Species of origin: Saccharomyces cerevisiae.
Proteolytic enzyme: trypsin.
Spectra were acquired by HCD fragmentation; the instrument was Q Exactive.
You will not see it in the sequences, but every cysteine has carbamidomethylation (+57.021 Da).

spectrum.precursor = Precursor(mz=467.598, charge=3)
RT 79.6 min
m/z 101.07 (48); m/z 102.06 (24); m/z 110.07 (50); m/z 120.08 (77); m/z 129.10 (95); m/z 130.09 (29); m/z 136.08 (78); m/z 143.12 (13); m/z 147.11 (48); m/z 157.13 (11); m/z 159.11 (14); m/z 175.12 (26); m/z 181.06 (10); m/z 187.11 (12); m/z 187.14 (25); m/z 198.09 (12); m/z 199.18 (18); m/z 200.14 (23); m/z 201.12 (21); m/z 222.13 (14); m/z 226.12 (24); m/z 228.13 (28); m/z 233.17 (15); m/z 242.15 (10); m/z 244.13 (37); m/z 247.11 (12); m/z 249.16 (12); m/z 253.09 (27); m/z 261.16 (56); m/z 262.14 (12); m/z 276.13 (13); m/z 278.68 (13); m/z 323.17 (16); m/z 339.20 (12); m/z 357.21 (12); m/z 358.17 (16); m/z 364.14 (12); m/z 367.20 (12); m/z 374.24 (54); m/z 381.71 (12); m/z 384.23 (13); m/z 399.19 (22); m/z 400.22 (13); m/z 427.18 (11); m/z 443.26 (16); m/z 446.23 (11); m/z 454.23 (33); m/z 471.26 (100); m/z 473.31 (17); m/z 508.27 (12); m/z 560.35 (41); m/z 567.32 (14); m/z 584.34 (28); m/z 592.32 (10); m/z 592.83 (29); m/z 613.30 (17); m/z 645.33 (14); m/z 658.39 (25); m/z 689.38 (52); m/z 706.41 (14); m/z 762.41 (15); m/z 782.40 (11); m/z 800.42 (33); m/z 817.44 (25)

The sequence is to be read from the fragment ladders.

Precursor (3+) at m/z 467.598: neutral mass 1399.772 Da.

y ladder from the C-terminus, baseline water + proton = 19.018:
y1 147.11: +128.09 = K
y2 261.16: +114.05 = N
y3 374.24: +113.08 = L/I
y4 473.31: +99.07 = V
y6 689.38: +216.07 = perhaps D + T, or E + S (order unknown)
y7 817.44: +128.06 = Q
Delta (MH+ - last y): 583.34 = unidentified residues

From the N-terminus, the b series, with one proton (1.007) as its origin:
b2 244.13: +243.12 = perhaps D + K, or R + S (order unknown)
b3 358.17: +114.04 = N
b4 471.26: +113.09 = L/I
b5 584.34: +113.08 = L/I

These singly charged ions give only part of the sequence: (243.12 Da)NLLQ(216.07 Da)VLNK. Read L as L or I.

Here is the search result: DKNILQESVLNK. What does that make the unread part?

Gap 243.12 -> DK (243.122)
Gap 216.07 -> ES (216.075)
Calculated mass 1399.767 Da; observed 1399.772 Da.

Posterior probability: 99%
Peak annotations: Imm-Q (101.07); Imm-E (102.06); y1-H2O (129.10); y1-NH3 (130.09); y1 (147.11); b2-H2O (226.12); b2 (244.13); y2 (261.16); y3-NH3 (357.21); b3 (358.17); y3 (374.24); y7-H2O++ (400.22); a4 (443.26); b4-NH3 (454.23); b4 (471.26); y4 (473.31); b5-NH3 (567.32); b5 (584.34); y6 (689.38); y7-NH3 (800.42); y7 (817.44)